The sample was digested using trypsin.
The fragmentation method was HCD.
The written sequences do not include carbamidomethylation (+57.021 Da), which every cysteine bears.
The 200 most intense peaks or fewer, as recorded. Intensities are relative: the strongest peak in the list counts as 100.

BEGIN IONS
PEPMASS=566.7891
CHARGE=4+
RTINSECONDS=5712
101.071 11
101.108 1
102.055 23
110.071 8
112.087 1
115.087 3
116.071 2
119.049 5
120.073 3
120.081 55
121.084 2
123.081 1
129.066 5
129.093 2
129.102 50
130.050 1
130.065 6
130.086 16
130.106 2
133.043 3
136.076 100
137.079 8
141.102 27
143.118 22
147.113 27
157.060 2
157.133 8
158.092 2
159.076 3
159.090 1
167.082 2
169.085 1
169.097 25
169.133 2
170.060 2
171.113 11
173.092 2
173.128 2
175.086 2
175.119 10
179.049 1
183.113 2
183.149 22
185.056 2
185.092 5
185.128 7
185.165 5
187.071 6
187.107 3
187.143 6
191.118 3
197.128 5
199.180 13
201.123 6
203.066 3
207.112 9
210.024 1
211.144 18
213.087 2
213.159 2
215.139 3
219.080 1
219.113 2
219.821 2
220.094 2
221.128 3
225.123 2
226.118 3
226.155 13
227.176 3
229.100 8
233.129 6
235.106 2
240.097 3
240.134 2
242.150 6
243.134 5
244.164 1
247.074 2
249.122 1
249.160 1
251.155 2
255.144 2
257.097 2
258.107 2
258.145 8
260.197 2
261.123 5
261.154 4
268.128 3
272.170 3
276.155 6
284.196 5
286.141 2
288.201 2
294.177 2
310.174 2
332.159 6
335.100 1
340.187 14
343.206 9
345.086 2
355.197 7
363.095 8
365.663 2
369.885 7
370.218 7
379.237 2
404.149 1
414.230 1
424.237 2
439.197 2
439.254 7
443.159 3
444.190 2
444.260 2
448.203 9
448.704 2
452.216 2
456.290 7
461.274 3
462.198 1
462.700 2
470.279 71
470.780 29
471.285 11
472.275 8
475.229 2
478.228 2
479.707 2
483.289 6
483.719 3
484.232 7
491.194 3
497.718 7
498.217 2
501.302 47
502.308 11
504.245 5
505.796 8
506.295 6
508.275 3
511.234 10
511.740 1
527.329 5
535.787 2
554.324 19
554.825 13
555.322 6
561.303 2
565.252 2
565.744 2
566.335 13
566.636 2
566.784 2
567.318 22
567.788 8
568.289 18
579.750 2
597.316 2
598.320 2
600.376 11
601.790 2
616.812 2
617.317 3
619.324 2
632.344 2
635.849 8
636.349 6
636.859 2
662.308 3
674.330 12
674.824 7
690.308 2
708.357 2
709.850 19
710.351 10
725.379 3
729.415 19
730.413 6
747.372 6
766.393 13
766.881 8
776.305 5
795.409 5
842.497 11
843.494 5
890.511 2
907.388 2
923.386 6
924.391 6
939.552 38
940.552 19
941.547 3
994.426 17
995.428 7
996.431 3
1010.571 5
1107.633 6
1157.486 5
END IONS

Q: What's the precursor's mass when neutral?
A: Neutral mass = 4 × (m/z − 1.00728) = 2263.127 Da.

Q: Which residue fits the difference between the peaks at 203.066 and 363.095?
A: Gap: 160.029 | Match: cysteine (C) with carbamidomethylation | Residue mass: 160.031

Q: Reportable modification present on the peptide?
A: Yes, specifically deamidation on N2.

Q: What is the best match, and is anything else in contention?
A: SN(deam)CKPSTFAYPAPLEVPKEK (prob. 99%)

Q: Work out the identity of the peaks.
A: 147.113 -> y1 +K, 276.155 -> y2 +E, 501.302 -> y4 +PK, 251.155 -> y4++, 600.376 -> y5 +V, 729.415 -> y6 +E, 842.497 -> y7 +L, 939.552 -> y8 +P, 470.279 -> y8++, 1010.571 -> y9 +A, 505.796 -> y9++, 1107.633 -> y10 +P, 554.324 -> y10++, 369.885 -> y10+++, 635.849 -> y11++ +Y, 424.237 -> y11+++, 203.066 -> b2 +SN(deam), 363.095 -> b3 +C, 491.194 -> b4 +K, 923.386 -> b8, 462.198 -> b8++, 994.426 -> b9 +A, 497.718 -> b9++, 1157.486 -> b10 +Y, 129.102 -> y1-H2O, 130.086 -> y1-NH3, 258.145 -> y2-H2O, 483.289 -> y4-H2O, 242.150 -> y4-H2O++, 461.274 -> y8-H2O++, 185.056 -> b2-H2O, 345.086 -> b3-H2O, 335.100 -> a3, 566.784 -> precursor++++, 141.102 -> int(PA-CO), 167.082 -> int(PS-H2O), 169.097 -> int(PA), 169.133 -> int(VP-CO), 183.149 -> int(PL-CO), 185.092 -> int(PS), 191.118 -> int(FA-CO), 197.128 -> int(VP), 207.112 -> int(AY-CO), 211.144 -> int(PL), 215.139 -> int(LE-CO), 219.113 -> int(FA), 221.128 -> int(TF-CO), 225.123 -> int(LE-H2O), 226.155 -> int(KP), 233.129 -> int(YP-CO), 235.106 -> int(AY), 243.134 -> int(LE), 249.122 -> int(TF), 261.123 -> int(YP), 268.128 -> int(PST-H2O), 286.141 -> int(PST), 332.159 -> int(AYP), 340.187 -> int(PLE), 355.197 -> int(PKE), 379.237 -> int(PAPL), 439.254 -> int(PLEV), 504.245 -> int(PSTFA), 508.275 -> int(PAPLE), 101.108 -> Imm-K, 102.055 -> Imm-E, 120.081 -> Imm-F, 133.043 -> Imm-C(cam), 136.076 -> Imm-Y, 121.084 -> Imm-F isotope, 137.079 -> Imm-Y isotope, 370.218 -> y10+++ isotope, 470.780 -> y8++ isotope, 471.285 -> y8++ 2nd isotope, 498.217 -> b9++ isotope, 502.308 -> y4 isotope, 506.295 -> y9++ isotope, 554.825 -> y10++ isotope, 555.322 -> y10++ 2nd isotope, 636.349 -> y11++ isotope, 730.413 -> y6 isotope, 843.494 -> y7 isotope, 924.391 -> b8 isotope, 940.552 -> y8 isotope, 941.547 -> y8 2nd isotope, 995.428 -> b9 isotope, 996.431 -> b9 2nd isotope

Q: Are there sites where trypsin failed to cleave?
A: missed=1; after K18.

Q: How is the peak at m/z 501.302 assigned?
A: The ion y4 accounts for m/z 501.302: the last 4 residues (PKEK), charge 1+.